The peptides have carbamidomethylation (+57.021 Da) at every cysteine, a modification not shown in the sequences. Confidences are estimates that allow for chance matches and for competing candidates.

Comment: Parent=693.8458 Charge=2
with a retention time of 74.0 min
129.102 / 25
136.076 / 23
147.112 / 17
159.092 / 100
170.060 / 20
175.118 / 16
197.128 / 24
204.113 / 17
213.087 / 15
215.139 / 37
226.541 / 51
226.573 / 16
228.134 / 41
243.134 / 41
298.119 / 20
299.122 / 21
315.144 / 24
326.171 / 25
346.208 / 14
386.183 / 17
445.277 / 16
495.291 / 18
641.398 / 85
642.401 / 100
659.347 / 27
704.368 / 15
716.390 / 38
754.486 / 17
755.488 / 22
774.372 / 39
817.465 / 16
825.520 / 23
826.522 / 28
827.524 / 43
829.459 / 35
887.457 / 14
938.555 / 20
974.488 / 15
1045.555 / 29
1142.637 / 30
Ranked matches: {"(pyro)-QLTSSIDELNQR": "90%"}
Formula: C57H95N17O23
Calculated monoisotopic mass: 1385.6787 Da
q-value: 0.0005
Protein: Metal-dependent hydrolase related to alanyl-tRNA synthetase HxxxH domain protein (Ferpe_0979, H9UC46)
Position in protein: 245-256
Organism: Fervidobacterium pennivorans
Precursor neutral mass: 1385.677 Da
Stretches of unproven order: Q1-T3, E8-Q11
Ions assigned: 175.118 -> y1; 659.347 -> y5; 774.372 -> y6; 887.457 -> y7; 974.488 -> y8; 326.171 -> b3; 197.128 -> a2

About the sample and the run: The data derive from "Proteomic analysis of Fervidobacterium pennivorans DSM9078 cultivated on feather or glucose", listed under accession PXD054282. The sample is from Fervidobacterium pennivorans DSM 9078. Conditions of this sample: strain: DSM 9078; genome: CP003260. Peptides were generated by digestion with trypsin. Data acquired on Orbitrap Exploris 480.